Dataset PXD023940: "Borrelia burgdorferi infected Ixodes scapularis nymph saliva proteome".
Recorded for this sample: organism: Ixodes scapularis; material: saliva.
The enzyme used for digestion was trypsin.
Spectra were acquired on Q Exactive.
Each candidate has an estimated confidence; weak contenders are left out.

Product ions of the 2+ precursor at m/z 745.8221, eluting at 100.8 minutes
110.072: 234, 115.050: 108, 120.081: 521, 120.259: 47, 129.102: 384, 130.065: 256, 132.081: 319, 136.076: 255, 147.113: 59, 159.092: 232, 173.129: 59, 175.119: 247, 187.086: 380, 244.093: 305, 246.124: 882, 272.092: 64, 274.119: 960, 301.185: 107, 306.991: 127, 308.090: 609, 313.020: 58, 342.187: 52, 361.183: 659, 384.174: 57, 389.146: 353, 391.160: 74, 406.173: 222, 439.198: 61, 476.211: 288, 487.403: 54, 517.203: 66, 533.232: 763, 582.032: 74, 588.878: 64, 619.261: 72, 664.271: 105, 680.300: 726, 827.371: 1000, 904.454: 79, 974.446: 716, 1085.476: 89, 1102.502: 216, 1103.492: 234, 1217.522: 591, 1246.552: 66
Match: SWDQFFFGDGER (confidence 0.99)
Modifications: none
Elemental formula: C69H87N17O21
Error: +2.3 ppm
Backbone bonds with an ion: 9 of 11
Taxon: Ixodes scapularis
Observed mass: 1489.630 Da
Fragment matches: 827.371 y7, 274.119 b2, 246.124 a2, 533.232 y5, 680.300 y6, 974.446 y8, 361.183 y3, 1217.522 y10, 120.081 immonium F, 389.146 b3, 244.093 DQ internal, 476.211 y4, 175.119 y1, 159.092 immonium W, 1102.502 y9, 664.271 b5, 1085.476 y9-NH3, 391.160 DQF internal, 517.203 b4